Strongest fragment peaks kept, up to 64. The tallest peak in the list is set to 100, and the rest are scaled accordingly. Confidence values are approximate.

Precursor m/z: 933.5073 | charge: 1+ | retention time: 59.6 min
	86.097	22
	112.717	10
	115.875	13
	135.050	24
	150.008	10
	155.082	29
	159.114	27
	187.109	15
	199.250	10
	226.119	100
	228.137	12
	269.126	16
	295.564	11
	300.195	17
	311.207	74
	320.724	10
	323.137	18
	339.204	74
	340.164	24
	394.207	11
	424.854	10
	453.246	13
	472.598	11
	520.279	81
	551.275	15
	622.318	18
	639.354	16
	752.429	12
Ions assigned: 520.28 -> y5 | 187.11 -> b2 +SV | 300.20 -> b3 +I | 639.35 -> b7 | 752.43 -> b8 +I | 551.28 -> b6-NH3 | 622.32 -> b7-NH3 | 159.11 -> a2 | 226.12 -> int. PGA | 269.13 -> int. NPG | 339.20 -> int. PGAI | 340.16 -> int. NPGA | 86.10 -> imm(L/I)
Peptide candidates:
  SVINPGAIY - 0.98
Modified residues: none
Formula: C43H68N10O13
Backbone bonds with an ion: 5 of 8
Species: Homo sapiens
Neutral mass: 932.500 Da
Order not fixed by the main ion series: S1-V2, P5-A7

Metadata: The sample was prepared from Homo sapiens. The study asks whether carbamazepine changes the HLA class I peptide repertoire of risk and non-risk HLA-B alleles, as part of explaining allele- and T-cell receptor-dependent carbamazepine hypersensitivity. Monoallelic 721.221 cells expressing HLA-B*15:02, HLA-B*57:01, HLA-B*58:01 or a B*58:01 T45M/E46A mutant were cultured without drug, with carbamazepine or with abacavir. Their HLA-bound peptides were profiled by immunopeptidomics (MAPPs). The sample: strain: 721.221 B-lymphoblastoid cell line (monoallelic HLA); material: cells; genotype: HLA-B*15:02; treatment: no drug; extract: HLA class I-bound peptides (W6/32 immunoprecipitation, acid elution). Note that the peptides were measured with no protease digestion. MS/MS on Orbitrap Fusion, fragmentation by HCD.